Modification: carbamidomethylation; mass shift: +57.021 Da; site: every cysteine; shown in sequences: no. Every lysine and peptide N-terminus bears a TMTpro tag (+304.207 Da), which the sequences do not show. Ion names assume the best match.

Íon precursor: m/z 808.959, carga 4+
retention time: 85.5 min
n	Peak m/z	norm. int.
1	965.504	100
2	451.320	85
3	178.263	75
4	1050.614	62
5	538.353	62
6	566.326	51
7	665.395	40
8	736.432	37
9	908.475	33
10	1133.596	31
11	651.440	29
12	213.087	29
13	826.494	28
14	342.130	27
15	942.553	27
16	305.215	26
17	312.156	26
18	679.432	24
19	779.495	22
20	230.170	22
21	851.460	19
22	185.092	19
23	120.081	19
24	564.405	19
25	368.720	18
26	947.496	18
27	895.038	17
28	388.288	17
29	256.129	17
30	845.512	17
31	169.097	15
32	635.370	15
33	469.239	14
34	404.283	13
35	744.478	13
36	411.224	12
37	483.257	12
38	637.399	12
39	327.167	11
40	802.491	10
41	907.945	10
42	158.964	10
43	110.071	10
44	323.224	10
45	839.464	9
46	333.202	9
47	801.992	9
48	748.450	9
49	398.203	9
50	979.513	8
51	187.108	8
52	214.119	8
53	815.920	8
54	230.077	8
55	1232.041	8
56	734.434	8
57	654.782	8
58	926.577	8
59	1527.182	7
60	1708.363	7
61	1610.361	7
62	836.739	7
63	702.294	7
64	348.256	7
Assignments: 451.320 (y1 +K) | 538.353 (y2 +S) | 651.440 (y3 +I) | 779.495 (y4 +Q) | 942.553 (y5 +Y) | 744.478 (y7^2+ +KI) | 801.992 (y8^2+ +D) | 845.512 (y9^2+ +S) | 895.038 (y10^2+ +V) | 1050.614 (y13^2+ +PDV) | 566.326 (b2 +FN) | 665.395 (b3 +V) | 736.432 (b4 +A) | 851.460 (b5 +N(+0.98)) | 908.475 (b6 +G) | 965.504 (b7 +G) | 1133.596 (b9 +PA) | 947.496 (b7-H2O) | 637.399 (a3) | 169.097 (internal PA) | 185.092 (internal PD-CO) | 187.108 (internal VS) | 213.087 (internal PD) | 214.119 (internal NV) | 230.077 (internal N(+0.98)GG) | 312.156 (internal PDV) | 411.224 (internal PDVV) | 635.370 (internal SDK) | 734.434 (internal VSDK) | 748.450 (internal SDKI) | 120.081 (immonium F) | 305.215 (cleaved tag) | 802.491 (y8^2+ iso1)
Assignment: FNVAN(+0.98)GGPAPDVVSDKIYQISK [firm, 99%]
Mods: deamidation on N5 | Elemental formula: C128[13C]21H237N29[15N]6O43 | Calculated mass: 3231.7961 Da | Explained intensity: 67% | Backbone bonds with an ion: 16 of 21 | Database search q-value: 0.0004 | From protein: Phosphoglucomutase-like protein 5 (Pgm5, Q8BZF8) | Organism: Mus musculus

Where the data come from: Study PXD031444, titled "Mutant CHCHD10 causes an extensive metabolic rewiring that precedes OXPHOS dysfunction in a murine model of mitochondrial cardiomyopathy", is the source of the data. The sample was obtained from Mus musculus. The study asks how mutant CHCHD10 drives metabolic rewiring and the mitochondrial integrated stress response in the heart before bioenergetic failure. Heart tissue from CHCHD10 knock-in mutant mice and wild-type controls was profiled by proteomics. Conditions of this sample: material: heart. The protein sample was treated with trypsin for digestion. Tandem mass spectra were obtained on Orbitrap Fusion Lumos by means of HCD fragmentation.